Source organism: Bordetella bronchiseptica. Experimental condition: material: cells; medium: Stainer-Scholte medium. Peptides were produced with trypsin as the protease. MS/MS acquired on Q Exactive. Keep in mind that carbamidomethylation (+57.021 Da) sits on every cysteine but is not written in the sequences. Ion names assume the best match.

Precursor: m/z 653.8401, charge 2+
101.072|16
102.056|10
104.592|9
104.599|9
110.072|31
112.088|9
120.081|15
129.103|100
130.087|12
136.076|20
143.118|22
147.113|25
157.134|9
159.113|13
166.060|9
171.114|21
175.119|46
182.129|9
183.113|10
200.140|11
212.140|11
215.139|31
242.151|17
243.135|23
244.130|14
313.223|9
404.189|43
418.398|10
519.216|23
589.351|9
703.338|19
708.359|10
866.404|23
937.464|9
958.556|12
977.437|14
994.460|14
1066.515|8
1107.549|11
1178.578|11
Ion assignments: 101.072 [Imm-Q]; 112.088 [Imm-R-17]; 136.076 [Imm-Y]; 175.119 [y1]; 182.129 [b2-18]; 183.113 [b2-17]; 200.140 [b2]; 313.223 [b3]; 404.189 [y3]; 519.216 [y4]; 703.338 [y6]; 866.404 [y7]; 977.437 [y8-17]; 994.460 [y8]; 1107.549 [y9]; 1178.578 [y10]
Proposed peptide: KALQYAIDNDR
Certainty: high, 99%
PTMs: none | Molecular formula: C56H91N17O19 | Monoisotopic mass: 1305.6677 Da | Precursor error: -1.6 ppm | Explained intensity: 40% | From protein: Isocitrate dehydrogenase [NADP] (icd, A0ABR4RLH2) | Species: Bordetella bronchiseptica